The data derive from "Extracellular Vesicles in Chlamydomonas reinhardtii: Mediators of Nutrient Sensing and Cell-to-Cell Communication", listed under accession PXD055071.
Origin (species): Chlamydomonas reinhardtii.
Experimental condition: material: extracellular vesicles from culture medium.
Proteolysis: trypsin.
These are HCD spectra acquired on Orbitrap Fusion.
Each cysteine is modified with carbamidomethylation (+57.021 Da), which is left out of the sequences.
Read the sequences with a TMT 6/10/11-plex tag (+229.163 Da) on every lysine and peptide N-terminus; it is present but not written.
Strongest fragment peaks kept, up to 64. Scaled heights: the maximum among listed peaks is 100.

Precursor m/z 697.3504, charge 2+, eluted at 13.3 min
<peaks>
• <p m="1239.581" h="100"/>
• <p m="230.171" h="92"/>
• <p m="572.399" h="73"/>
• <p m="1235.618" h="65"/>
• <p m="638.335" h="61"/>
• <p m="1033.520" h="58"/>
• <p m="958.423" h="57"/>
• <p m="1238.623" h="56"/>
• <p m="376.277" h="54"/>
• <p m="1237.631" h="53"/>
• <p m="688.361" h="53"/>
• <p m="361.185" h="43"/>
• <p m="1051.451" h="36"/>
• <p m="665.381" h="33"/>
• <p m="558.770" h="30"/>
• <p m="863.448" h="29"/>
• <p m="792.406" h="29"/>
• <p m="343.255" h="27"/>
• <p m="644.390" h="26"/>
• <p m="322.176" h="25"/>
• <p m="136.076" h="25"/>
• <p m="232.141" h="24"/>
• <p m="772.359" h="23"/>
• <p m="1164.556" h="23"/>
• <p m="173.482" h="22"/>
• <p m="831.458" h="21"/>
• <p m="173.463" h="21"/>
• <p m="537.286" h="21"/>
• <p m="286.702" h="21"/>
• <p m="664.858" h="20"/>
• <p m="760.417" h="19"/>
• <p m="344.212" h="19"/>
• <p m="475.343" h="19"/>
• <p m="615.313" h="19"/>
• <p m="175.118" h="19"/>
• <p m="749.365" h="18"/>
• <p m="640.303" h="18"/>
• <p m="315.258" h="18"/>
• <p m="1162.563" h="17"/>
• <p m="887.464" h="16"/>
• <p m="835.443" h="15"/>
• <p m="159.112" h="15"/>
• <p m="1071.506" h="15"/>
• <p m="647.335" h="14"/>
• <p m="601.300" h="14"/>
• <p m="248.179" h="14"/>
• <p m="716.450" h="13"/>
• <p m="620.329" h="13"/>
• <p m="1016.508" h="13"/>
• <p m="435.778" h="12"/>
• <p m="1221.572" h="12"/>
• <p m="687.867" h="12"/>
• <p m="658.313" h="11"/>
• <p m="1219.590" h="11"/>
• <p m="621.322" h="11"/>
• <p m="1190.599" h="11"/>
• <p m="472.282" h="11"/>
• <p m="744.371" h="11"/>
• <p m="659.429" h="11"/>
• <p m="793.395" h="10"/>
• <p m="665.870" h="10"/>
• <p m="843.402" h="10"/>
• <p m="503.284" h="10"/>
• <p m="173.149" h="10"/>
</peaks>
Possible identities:
1. ICGSIASDEGR (prob. 0.99)
Modifications: only the fixed ones
Chemical formula: C53[13C]4H97N16[15N]O21S
Theoretical neutral mass: 1392.6870 Da
Backbone bonds with an ion: 8 of 10
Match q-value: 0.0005
Species: Chlamydomonas reinhardtii
Neutral mass: 1392.686 Da
Assignments:
  175.12 y1
  230.17 intact tag
  232.14 y2
  315.26 a1
  343.26 b1
  361.19 y3
  503.28 b2
  647.34 b4
  760.42 b5
  831.46 b6
  1033.52 b8
  1051.45 y10
  1162.56 b9
  1219.59 b10